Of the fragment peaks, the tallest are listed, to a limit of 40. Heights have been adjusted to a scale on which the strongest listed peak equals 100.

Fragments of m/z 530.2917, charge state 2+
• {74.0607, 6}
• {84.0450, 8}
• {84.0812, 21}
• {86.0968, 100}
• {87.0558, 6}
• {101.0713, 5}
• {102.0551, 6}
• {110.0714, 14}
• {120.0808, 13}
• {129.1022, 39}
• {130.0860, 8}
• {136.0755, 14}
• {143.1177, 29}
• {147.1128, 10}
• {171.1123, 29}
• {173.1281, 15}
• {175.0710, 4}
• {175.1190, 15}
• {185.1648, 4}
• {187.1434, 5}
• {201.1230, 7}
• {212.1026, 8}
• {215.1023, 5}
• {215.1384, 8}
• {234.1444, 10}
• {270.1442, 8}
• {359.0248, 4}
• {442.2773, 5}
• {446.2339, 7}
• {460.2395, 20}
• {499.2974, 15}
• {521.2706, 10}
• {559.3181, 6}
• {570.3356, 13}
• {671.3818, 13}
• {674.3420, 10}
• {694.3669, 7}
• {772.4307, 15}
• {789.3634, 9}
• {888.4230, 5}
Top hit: SSITTAGPIGR
Probability correct: 99%
Elemental formula: C44H78N14O16 | Calculated monoisotopic mass: 1058.5720 Da | Precursor error: -3.0 ppm | Cleavages seen: 7 of 10 | Protein match: Uncharacterized protein (TRIADDRAFT_60168, B3S7H6) | Residues: 200-210 | Measured neutral mass: 1058.569 Da | Residues whose order the peaks leave open: P8-G10
Fragment annotation: y1 at 175.1190, y4 at 442.2773, y5 at 499.2974, y6 at 570.3356, y7 at 671.3818, y8 at 772.4307, b2 at 175.0710, b3-H2O at 270.1442, T immonium at 74.0607, L/I immonium at 86.0968

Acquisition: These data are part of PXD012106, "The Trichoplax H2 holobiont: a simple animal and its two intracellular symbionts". The biological source of the sample is Trichoplax sp. H2. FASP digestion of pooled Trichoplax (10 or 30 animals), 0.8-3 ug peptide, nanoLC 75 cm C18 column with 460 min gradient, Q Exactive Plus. The sample: material: whole animals. Peptides were generated by digestion with trypsin. The peptide ions were fragmented by HCD.